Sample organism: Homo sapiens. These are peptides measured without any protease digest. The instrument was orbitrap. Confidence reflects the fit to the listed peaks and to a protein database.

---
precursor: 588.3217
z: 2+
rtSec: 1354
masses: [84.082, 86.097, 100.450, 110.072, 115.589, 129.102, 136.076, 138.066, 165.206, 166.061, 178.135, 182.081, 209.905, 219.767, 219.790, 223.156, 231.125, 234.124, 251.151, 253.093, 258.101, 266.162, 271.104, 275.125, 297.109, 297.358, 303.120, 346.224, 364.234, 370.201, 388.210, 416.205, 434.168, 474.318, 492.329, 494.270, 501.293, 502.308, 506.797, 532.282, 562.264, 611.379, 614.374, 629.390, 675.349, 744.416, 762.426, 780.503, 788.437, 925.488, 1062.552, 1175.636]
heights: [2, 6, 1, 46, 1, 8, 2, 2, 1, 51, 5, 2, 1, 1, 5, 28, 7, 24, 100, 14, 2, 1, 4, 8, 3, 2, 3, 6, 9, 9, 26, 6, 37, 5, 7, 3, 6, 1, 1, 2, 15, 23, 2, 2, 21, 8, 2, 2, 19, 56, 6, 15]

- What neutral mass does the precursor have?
  1174.629 Da, which is the difference m/z − 1.00728 multiplied by 2.

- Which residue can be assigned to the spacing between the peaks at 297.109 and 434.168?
  Taking the difference yields 137.059, in agreement with histidine (H), residue mass 137.059.

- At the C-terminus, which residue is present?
  Y (tyrosine).

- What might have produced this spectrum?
  IHHIIKHDY (confident, 99%)

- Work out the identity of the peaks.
  84.082 imm. K-NH3 | 86.097 imm. L/I | 110.072 imm. H | 136.076 imm. Y | 182.081 y1 | 223.156 a2 | 251.151 b2 | 253.093 int HD | 266.162 int KH | 275.125 int HH | 297.109 y2 | 364.234 int HII | 370.201 b3-H2O | 388.210 b3 | 434.168 y3 | 492.329 int HIIK | 494.270 int IKHD | 501.293 b4 | 562.264 y4 | 614.374 b5 | 675.349 y5 | 788.437 y6 | 925.488 y7 | 1062.552 y8 | 1175.636 prec

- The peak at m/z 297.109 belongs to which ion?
  m/z 297.109 represents y2, namely the last 2 residues (DY), charge 1+.